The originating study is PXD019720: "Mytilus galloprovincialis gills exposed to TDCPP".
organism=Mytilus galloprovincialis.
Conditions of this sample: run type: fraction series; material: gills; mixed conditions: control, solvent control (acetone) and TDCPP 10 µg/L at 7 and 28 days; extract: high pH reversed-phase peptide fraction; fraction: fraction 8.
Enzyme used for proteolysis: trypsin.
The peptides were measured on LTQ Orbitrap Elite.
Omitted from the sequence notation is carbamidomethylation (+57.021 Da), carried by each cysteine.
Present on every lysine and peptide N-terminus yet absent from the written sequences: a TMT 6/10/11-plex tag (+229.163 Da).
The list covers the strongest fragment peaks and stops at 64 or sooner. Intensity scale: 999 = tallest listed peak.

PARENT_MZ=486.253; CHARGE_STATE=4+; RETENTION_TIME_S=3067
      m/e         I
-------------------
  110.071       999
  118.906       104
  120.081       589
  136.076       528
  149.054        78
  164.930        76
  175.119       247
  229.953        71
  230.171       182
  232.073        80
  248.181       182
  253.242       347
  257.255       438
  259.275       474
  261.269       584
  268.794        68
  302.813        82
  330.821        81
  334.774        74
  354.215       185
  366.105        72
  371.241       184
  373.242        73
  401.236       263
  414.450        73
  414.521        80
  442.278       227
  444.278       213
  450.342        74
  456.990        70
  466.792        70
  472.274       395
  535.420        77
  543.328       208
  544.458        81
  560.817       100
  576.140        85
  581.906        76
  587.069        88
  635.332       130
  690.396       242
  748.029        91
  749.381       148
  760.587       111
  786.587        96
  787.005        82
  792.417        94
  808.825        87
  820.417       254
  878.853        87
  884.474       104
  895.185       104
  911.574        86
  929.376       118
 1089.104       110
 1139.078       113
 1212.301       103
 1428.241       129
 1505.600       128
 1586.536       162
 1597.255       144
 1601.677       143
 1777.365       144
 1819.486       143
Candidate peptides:
1. GNAYNAHTGHFTAPVR (99%)
Chemical formula: C83[13C]4H129N26[15N]O24; Monoisotopic mass: 1940.9808 Da; Explained intensity: 47%; Bonds covered: 11 of 15; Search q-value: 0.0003; Measured neutral mass: 1940.983 Da; Residues the ladder does not order: G1-N2, H7-T8, G9-H10, P14-V15
Fragment matches:
175.119 → y(1)+
371.241 → y(3)+
442.278 → y(4)+
543.328 → y(5)+
690.396 → y(6)+
884.474 → y(8)+
401.236 → b(2)+
472.274 → b(3)+
635.332 → b(4)+
749.381 → b(5)+
820.417 → b(6)+
354.215 → y(3)-NH3+
373.242 → a(2)+
444.278 → a(3)+
792.417 → a(6)+
110.071 → immonium H
120.081 → immonium F
136.076 → immonium Y
230.171 → tag ion